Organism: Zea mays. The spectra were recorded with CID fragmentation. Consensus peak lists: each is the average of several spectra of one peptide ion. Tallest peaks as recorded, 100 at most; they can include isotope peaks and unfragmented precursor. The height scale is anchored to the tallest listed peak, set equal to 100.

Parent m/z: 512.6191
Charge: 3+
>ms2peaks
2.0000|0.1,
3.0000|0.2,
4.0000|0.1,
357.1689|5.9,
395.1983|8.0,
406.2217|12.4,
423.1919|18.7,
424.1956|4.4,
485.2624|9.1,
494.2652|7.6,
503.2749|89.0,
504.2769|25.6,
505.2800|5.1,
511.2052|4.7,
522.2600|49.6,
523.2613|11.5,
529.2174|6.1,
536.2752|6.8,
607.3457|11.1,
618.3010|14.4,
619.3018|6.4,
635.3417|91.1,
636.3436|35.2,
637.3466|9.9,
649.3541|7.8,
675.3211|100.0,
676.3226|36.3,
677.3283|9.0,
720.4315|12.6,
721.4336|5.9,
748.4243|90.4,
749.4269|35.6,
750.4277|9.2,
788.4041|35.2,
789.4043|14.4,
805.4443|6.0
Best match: GDIHVLLLGDPSTAK (prob. 99%)
Elemental formula: C68H114N18O22; Calculated mass: 1534.8355 Da; Order taken from the database: G1-H4, S12-K15
Matched peaks: 406.2217 -> y4, 503.2749 -> y5, 618.3010 -> y6, 675.3211 -> y7, 788.4041 -> y8, 423.1919 -> b4, 522.2600 -> b5, 635.3417 -> b6, 748.4243 -> b7, 485.2624 -> y5-H2O, 395.1983 -> a4, 494.2652 -> a5, 607.3457 -> a6, 720.4315 -> a7, 357.1689 -> int PSTA, 424.1956 -> b4 iso1, 504.2769 -> y5 iso1, 505.2800 -> y5 iso2, 523.2613 -> b5 iso1, 619.3018 -> y6 iso1, 636.3436 -> b6 iso1, 637.3466 -> b6 iso2, 676.3226 -> y7 iso1, 677.3283 -> y7 iso2, 721.4336 -> a7 iso1, 749.4269 -> b7 iso1, 750.4277 -> b7 iso2, 789.4043 -> y8 iso1